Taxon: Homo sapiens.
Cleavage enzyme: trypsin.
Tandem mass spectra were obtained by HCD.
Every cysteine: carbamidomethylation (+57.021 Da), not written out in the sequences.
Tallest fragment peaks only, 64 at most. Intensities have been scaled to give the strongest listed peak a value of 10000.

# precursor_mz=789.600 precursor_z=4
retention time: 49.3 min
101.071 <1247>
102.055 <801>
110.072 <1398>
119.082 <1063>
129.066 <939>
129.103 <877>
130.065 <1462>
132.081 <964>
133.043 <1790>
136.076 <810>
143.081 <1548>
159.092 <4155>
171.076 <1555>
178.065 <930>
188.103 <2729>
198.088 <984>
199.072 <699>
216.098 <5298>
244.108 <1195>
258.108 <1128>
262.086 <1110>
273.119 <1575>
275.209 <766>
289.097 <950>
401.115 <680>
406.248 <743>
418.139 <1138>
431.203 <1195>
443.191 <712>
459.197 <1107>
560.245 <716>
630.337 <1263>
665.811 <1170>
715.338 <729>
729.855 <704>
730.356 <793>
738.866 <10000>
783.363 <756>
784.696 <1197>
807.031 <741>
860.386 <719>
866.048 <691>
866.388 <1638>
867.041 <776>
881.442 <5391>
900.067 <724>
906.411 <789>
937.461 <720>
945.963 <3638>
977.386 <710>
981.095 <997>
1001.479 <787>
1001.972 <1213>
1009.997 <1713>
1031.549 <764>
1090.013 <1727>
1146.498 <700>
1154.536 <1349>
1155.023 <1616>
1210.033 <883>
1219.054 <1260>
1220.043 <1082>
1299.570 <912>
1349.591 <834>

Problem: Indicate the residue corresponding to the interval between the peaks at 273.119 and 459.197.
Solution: The step is 186.078; tryptophan (W) has residue mass 186.079 and matches it.

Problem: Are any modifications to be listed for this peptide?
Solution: No, nothing to report.

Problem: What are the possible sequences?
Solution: NTGWTCQECQEWVPDRESYVSHMKK
Reliability: 99%

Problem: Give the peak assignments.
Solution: Imm-Q 101.071; Imm-E 102.055; Imm-H 110.072; y1-H2O 129.103; Imm-C(cam) 133.043; Imm-Y 136.076; Imm-W 159.092; a2 188.103; b2-H2O 198.088; b2-NH3 199.072; b2 216.098; internal GW 244.108; internal QE 258.108; internal TC 262.086; b3 273.119; y2 275.209; internal CQ 289.097; y3 406.248; internal CQE 418.139; a4 431.203; b4 459.197; b5 560.245; y5 630.337; y12-H2O^2 729.855; y12-NH3^2 730.356; y12^2 738.866; y20^3 866.048; y20^3 isotope 866.388; y14^2 881.442; y15-NH3^2 937.461; y15^2 945.963; b8 977.386; y16-NH3^2 1001.479; y16-NH3^2 isotope 1001.972; y16^2 1009.997; y17^2 1090.013; y18^2 1154.536; y19-NH3^2 1210.033

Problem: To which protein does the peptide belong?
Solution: Zinc finger protein 592 (ZNF592, Q92610), residues 980 to 1004.